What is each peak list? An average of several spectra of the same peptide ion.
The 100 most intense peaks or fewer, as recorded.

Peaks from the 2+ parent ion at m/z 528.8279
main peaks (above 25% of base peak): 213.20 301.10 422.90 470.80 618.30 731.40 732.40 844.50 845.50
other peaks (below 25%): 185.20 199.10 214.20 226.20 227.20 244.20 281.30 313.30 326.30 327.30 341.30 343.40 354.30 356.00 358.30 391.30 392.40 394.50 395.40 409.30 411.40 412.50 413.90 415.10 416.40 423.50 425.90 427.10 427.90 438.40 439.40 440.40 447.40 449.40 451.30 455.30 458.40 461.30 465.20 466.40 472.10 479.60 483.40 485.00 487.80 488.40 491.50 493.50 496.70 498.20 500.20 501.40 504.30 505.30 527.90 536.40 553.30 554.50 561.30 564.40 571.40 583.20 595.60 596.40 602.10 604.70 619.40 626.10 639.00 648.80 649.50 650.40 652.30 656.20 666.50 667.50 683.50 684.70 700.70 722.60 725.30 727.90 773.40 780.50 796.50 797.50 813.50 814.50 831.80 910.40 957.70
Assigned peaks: y2 +PK (244.20), y3 +M[Oxidation] (391.30), y4 +L (504.30), y5 +N (618.30), y6 +L (731.40), y7 +I (844.50), y7(2+) (422.90), y8 +L (957.70), b2 +VL (213.20), b3 +I (326.30), b4 +L (439.40), b5 +N (553.30), b6 +L (666.50), b7 +M[Oxidation] (813.50), y2-H2O (226.20), y2-NH3 (227.20), b5-NH3 (536.40), b6-NH3 (649.50), b7-NH3 (796.50), a2 (185.20), y3+i (392.40), y4+i (505.30), y5+i (619.40), b6-NH3+i (650.40), b6+i (667.50), y6+i (732.40), b7-NH3+i (797.50), b7+i (814.50), y7+i (845.50)
Best hit: VLILNLM[Oxidation]PK - 99%
Theoretical neutral mass: 1055.6413 Da
Protein match: Homoserine O-succinyltransferase (metAS, P07623)
Location: 38-46

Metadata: This one is from Escherichia coli. Precursors were fragmented using CID. MS2 resolution: low (0.5 m/z tolerance).